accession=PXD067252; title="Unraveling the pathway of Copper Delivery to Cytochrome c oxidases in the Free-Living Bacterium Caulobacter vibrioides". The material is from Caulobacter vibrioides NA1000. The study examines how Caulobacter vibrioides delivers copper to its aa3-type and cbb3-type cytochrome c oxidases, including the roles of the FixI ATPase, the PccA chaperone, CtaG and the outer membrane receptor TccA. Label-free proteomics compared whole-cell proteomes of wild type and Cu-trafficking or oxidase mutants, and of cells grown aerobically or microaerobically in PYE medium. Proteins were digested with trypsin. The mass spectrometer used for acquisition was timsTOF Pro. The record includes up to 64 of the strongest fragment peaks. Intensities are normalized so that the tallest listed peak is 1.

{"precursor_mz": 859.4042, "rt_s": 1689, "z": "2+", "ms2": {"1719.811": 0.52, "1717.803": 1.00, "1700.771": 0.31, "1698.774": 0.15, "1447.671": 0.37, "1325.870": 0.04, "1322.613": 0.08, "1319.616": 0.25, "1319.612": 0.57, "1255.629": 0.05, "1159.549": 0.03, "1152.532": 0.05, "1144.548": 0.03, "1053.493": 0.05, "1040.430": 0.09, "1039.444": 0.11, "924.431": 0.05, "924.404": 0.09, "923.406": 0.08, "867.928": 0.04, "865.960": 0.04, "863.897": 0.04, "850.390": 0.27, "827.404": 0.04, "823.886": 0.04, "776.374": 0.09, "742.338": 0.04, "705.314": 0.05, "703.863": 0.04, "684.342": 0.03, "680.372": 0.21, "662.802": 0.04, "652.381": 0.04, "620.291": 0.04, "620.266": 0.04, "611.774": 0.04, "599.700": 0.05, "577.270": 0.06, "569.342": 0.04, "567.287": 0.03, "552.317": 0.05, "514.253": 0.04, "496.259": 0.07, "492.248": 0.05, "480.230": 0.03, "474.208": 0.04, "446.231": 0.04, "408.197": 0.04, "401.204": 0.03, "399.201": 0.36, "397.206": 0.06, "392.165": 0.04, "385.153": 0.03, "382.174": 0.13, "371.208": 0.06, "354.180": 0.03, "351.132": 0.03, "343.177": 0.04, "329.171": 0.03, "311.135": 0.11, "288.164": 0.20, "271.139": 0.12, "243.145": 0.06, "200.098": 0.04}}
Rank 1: AGAAQPAIDM[Oxidation]GVEMNAR - 99%
Modified residues: oxidation on M10; Theoretical neutral mass: 1716.7923 Da; Intensity explained: 55%; Bond coverage: 9 of 16; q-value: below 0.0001; Organism: Caulobacter vibrioides; Neutral mass: 1716.794 Da; Residues whose order the peaks leave open: G2-A4, G11-V12, E13-R17
Peak labels:
- parent+, 1717.803
- y12+, 1319.612
- y13+, 1447.671
- b5+, 399.201
- parent-H2O++, 850.390
- b8+, 680.372
- b5-NH3+, 382.174
- b4+, 271.139
- y7+, 776.374
- y8+ 13C, 924.404
- y8+, 923.406
- b6+, 496.259
- a4+, 243.145
- PAID internal, 397.206
- b10-H2O+, 924.431
- parent-CH4SO++, 827.404
- y16++, 823.886
- y11++, 611.774
- y5+, 620.291
- y3-NH3+, 343.177
- a8+, 652.381
- y4-NH3+, 474.208
- b7+, 567.287